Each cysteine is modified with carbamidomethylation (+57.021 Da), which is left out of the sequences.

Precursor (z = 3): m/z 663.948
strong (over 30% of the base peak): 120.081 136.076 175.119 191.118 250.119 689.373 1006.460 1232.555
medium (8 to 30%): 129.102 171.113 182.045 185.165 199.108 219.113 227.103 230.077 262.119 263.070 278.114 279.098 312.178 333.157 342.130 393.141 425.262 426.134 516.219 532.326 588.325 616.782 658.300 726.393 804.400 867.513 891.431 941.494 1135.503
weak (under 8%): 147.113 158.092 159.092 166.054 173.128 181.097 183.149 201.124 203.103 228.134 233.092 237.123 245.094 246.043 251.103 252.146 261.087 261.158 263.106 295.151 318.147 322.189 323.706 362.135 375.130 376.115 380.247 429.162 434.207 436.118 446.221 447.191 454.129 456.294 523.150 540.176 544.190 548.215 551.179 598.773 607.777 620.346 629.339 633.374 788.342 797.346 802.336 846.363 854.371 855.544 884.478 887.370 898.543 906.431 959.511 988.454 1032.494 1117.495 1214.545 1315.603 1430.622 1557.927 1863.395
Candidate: AFNYDM[+15.9949]PEDSDTYLHR
Reliability: near certain
Chemical formula: C86H120N22O31S
Calculated monoisotopic mass: 1988.8211 Da
Species: Homo sapiens
Order not fixed by the main ion series: A1-F2, Y4-M6
Fragment annotation: {"175.12": "y1", "312.18": "y2", "425.26": "y3", "588.33": "y4", "689.37": "y5", "804.40": "y6", "891.43": "y7", "446.22": "y7^2", "1006.46": "y8", "1135.50": "y9", "1232.56": "y10", "616.78": "y10^2", "219.11": "b2", "333.16": "b3", "158.09": "y1-17", "295.15": "y2-17", "988.45": "y8-18", "1117.50": "y9-18", "1214.55": "y10-18", "607.78": "y10-18^2", "1430.62": "y12-64", "191.12": "a2", "199.11": "PE-28 internal", "227.10": "PE internal", "245.09": "M[+15.9949]P internal", "250.12": "NY-28 internal", "251.10": "YD-28 internal", "262.12": "FN internal", "263.07": "DM[+15.9949] internal", "278.11": "NY internal", "279.10": "YD internal", "342.13": "PED internal", "393.14": "NYD internal", "426.13": "YDM[+15.9949] internal", "429.16": "PEDS internal", "540.18": "NYDM[+15.9949] internal", "544.19": "PEDSD internal", "120.08": "imm. F", "136.08": "imm. Y"}

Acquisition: Sample species: Homo sapiens. Sample conditions: clinical group: histologically normal; time: fetal; material: liver; extract: basic reversed-phase peptide fractionation; method: basic reversed-phase fractionation, LTQ Orbitrap Elite; fraction: 17. MS/MS fragmentation: HCD.